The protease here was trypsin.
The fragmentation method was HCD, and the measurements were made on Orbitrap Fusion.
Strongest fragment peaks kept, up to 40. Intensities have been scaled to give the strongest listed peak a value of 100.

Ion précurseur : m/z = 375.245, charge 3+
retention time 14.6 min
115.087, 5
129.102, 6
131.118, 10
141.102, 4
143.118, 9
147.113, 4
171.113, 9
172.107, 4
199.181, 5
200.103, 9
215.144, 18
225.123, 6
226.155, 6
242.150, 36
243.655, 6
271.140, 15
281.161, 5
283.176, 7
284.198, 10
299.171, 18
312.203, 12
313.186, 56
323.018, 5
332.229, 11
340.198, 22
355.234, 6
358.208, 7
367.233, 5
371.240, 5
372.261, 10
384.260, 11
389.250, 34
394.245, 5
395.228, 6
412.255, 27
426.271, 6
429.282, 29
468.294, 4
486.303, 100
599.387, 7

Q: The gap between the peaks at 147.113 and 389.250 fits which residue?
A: The match is lysine (K) with a diglycine remnant of ubiquitin: gap 242.137, residue mass 242.138.

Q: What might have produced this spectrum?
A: IQAVLLPK[GG]K
Conf.: 90%
Not ruled out: IQAVLLPKK[GG] 5%
Positional isomers that this scan does not fully resolve.

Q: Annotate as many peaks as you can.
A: 147.113: y1+, 389.250: y2+, 486.303: y3+, 243.655: y3++, 599.387: y4+, 242.150: b2+, 313.186: b3+, 412.255: b4+, 129.102: y1-H2O+, 371.240: y2-H2O+, 468.294: y3-H2O+, 225.123: b2-NH3+, 394.245: b4-H2O+, 395.228: b4-NH3+, 384.260: a4+, 143.118: int(AV-CO), 171.113: int(AV), 172.107: int(QA-CO), 200.103: int(QA), 284.198: int(AVL), 299.171: int(QAV), 312.203: int(PK[GG]-CO), 340.198: int(PK[GG])

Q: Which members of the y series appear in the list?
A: y1, y2, y3 and y4.